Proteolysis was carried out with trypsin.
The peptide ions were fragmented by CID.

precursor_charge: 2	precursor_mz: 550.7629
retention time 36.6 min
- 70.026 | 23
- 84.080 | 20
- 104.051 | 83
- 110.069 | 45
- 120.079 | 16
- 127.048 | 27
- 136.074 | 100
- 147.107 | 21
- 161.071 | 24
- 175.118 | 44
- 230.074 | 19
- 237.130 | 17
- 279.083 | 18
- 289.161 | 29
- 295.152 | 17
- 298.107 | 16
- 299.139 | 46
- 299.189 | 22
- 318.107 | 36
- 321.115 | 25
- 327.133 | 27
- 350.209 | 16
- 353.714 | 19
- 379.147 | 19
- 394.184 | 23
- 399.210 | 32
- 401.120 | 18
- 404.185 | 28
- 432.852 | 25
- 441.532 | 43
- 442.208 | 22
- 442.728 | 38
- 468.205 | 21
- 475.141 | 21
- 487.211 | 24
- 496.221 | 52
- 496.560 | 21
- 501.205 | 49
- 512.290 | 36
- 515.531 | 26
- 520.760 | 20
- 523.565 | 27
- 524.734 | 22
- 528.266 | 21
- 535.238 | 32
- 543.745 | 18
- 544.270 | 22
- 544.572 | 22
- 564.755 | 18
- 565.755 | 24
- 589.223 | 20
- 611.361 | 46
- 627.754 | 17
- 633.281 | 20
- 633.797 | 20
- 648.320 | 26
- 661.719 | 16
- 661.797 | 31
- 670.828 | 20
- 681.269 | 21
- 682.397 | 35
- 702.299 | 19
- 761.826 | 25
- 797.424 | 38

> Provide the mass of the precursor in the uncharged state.
It is 1099.511 Da, since (m/z − 1.00728) × 2 gives that value.

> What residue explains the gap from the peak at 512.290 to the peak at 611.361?
The residue mass of valine (V) is 99.068, which matches the gap of 99.071.

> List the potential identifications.
N[+0.9840]GMDAVISHR [95%]

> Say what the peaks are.
175.118 [y1+], 399.210 [y3+], 512.290 [y4+], 611.361 [y5+], 682.397 [y6+], 797.424 [y7+], 589.223 [b6+], 702.299 [b7+], 295.152 [y2-NH3+], 104.051 [imm. M], 110.069 [imm. H]

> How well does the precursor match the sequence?
Theoretical m/z 550.7613; mass error +2.9 ppm.

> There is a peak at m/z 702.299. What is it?
The ion observed at m/z 702.299 is b7+. It represents the first 7 residues (NGMDAVI), charge 1+.